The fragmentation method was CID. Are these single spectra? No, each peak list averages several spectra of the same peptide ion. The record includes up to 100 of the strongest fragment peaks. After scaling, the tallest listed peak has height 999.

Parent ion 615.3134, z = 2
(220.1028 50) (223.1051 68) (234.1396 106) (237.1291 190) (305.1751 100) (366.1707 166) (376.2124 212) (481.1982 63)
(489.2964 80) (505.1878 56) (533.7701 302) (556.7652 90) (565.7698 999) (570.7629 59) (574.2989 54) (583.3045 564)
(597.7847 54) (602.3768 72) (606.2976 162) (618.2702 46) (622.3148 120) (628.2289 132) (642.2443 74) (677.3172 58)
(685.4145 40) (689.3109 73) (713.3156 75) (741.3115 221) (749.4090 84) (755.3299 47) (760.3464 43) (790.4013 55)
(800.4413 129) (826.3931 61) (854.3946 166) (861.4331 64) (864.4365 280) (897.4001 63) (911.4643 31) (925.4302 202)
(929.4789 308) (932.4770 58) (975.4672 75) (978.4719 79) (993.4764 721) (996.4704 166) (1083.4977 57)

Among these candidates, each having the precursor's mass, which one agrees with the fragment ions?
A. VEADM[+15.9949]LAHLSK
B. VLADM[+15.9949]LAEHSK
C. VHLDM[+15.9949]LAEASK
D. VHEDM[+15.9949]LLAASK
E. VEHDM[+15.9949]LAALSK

It's D: VHEDM[+15.9949]LLAASK.

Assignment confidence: secure
Ions assigned: y2 234.1396; y3 305.1751; y4 376.2124; y5 489.2964; y6 602.3768; y7 749.4090; y8 864.4365; y9 993.4764; y10^2 565.7698; b2 237.1291; b3 366.1707; b4 481.1982; b5 628.2289; b6 741.3115; b7 854.3946; b8 925.4302; b9 996.4704; b10 1083.4977; y7-CH4SO 685.4145; y8-CH4SO 800.4413; y9-CH4SO 929.4789; y9-H2O 975.4672; y10-CH4SO^2 533.7701; y10-H2O^2 556.7652; b6-CH4SO 677.3172; b7-CH4SO 790.4013; b8-CH4SO 861.4331; b9-CH4SO 932.4770; a6 713.3156; a7 826.3931; parent-CH4SO^2 583.3045; parent-H2O^2 606.2976; int(EDM[+15.9949]L) 505.1878